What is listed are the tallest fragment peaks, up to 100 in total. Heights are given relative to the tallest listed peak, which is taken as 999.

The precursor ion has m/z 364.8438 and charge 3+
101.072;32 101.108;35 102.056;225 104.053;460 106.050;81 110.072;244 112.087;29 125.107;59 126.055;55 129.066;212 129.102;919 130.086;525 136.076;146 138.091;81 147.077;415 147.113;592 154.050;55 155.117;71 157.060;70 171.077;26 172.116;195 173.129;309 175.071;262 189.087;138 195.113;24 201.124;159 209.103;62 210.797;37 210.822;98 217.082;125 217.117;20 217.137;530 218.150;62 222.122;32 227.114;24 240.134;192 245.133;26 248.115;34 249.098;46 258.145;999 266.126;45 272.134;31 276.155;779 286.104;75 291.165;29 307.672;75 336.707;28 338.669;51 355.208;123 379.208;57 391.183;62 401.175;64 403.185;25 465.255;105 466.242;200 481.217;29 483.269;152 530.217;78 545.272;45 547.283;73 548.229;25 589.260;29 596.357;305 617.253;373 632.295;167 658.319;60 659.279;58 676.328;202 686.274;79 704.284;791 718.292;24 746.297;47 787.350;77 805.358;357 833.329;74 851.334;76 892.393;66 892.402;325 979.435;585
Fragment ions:
147.11	y1 +K
276.16	y2 +E
391.18	y3 +D
547.28	y4 +R
676.33	y5 +E
338.67	y5 2+
403.19	y6 2+ +E
892.40	y7 +S
979.44	y8 +S
201.12	b2 +LS
129.10	y1-H2O
130.09	y1-NH3
258.15	y2-H2O
658.32	y5-H2O
481.22	y8-H2O 2+
173.13	a2
401.18	int. ERD
530.22	int. EERD
101.11	imm(K)
102.06	imm(E)
112.09	imm(R-NH3)
Potential peptides:
  LSSEERDEK | 0.99
Mods: none
Bonds covered: 8 of 8
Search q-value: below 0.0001
Protein: Putative cysteine desulfurase IscS 1 (iscS1, O34599)
Location: 252-260
Organism: Bacillus subtilis
Order not shown by the fragments: none

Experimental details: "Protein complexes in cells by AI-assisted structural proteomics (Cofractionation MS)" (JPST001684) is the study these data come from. The sample was taken from Bacillus subtilis subsp. subtilis str. 168. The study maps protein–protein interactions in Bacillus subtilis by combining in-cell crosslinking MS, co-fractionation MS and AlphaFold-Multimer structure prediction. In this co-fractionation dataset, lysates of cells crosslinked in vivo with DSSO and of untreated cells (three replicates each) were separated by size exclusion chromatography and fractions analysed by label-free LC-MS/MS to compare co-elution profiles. Conditions of this sample: strain: 168. Proteins were cut into peptides with trypsin. Spectrometer: Q Exactive.